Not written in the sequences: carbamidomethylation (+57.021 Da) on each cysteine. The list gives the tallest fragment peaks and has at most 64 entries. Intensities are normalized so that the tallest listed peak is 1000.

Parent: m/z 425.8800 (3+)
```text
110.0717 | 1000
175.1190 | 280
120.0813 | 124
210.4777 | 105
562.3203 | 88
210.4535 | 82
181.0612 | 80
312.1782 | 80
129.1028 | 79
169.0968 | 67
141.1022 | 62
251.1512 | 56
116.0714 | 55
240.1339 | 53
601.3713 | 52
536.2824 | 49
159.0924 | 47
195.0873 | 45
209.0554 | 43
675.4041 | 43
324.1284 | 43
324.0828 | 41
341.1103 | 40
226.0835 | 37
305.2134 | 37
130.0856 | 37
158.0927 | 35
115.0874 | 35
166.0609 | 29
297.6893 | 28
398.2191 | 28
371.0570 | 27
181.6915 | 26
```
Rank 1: (pyro)-QNDM(ox)ILHLHR
Reliability: secure
Close rivals: none found
Modified residues: cyclisation to pyroglutamate on the N-terminus and oxidation on M4
Elemental formula: C54H86N18O16S
Calculated mass: 1274.6190 Da
Explained intensity: 59%
Bonds covered: 6 of 9
Precursor neutral mass: 1274.618 Da
Fragment annotation:
```text
110.0717 | 1000 "imm. H"
175.1190 | 280 "y1"
120.0813 | 124 "unknown"
210.4777 | 105 "unknown"
562.3203 | 88 "y4"
210.4535 | 82 "unknown"
181.0612 | 80 "unknown"
312.1782 | 80 "y2"
129.1028 | 79 "unknown"
169.0968 | 67 "unknown"
141.1022 | 62 "unknown"
251.1512 | 56 "internal-LH"
116.0714 | 55 "unknown"
240.1339 | 53 "unknown"
601.3713 | 52 "unknown"
536.2824 | 49 "unknown"
159.0924 | 47 "unknown"
195.0873 | 45 "unknown"
209.0554 | 43 "b2-NH3"
675.4041 | 43 "y5"
324.1284 | 43 "unknown"
324.0828 | 41 "b3-NH3"
341.1103 | 40 "b3"
226.0835 | 37 "b2"
305.2134 | 37 "unknown"
130.0856 | 37 "unknown"
158.0927 | 35 "y1-NH3"
115.0874 | 35 "unknown"
166.0609 | 29 "unknown"
297.6893 | 28 "unknown"
398.2191 | 28 "unknown"
371.0570 | 27 "unknown"
181.6915 | 26 "unknown"
```

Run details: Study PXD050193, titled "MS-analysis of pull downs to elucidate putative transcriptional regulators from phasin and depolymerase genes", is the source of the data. Sample from Cupriavidus necator H16. Sample conditions: strain: Re2058/pCB113 (derived from H16); material: promoter pull-down eluate from crude protein extract; medium: mineral salts medium with canola oil and urea; treatment: promoter DNA pull-down. Protease: trypsin. What were the spectra measured on? Q Exactive HF. Peaks come from MaxQuant's processed lists, in which most multiply charged fragments are given as 1+.